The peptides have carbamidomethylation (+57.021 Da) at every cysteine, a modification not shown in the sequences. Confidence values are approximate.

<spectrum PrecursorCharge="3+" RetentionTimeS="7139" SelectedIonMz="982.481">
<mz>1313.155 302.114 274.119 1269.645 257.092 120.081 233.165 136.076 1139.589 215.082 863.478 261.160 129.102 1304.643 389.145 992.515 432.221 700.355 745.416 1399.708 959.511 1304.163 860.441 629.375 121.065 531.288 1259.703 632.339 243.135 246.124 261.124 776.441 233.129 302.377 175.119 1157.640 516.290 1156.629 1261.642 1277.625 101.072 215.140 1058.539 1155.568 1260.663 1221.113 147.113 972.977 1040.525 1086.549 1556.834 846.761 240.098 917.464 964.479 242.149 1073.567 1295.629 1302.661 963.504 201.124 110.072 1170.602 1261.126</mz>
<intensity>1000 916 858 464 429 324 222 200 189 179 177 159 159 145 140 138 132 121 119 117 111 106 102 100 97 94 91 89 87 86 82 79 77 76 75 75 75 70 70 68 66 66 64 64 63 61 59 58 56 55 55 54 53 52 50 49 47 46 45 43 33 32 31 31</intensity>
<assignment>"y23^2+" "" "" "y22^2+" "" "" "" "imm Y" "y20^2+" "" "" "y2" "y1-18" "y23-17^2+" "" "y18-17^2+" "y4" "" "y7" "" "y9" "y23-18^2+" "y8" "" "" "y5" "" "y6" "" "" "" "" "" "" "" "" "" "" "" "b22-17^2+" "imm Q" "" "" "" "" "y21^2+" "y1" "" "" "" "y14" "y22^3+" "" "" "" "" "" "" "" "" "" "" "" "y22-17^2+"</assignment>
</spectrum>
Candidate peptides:
#1 [Carbamyl]-NYSPYYNTIDDLKDQIVDLTVGNNK, probability 99%
Molecular formula: C129H197N33O46
Bonds covered: 13 of 24
Protein: Keratin, type I cytoskeletal 9 (KRT9, P35527)
Position in protein: 200-224
Measured neutral mass: 2944.421 Da
Order taken from the database: N1-Y2, Y6-D11, L12-I16, G22-N23

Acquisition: Source organism: Homo sapiens. Recorded for this sample: material: cultured breast cancer cells. Proteins were cut into peptides with trypsin. Peptides were fragmented with HCD.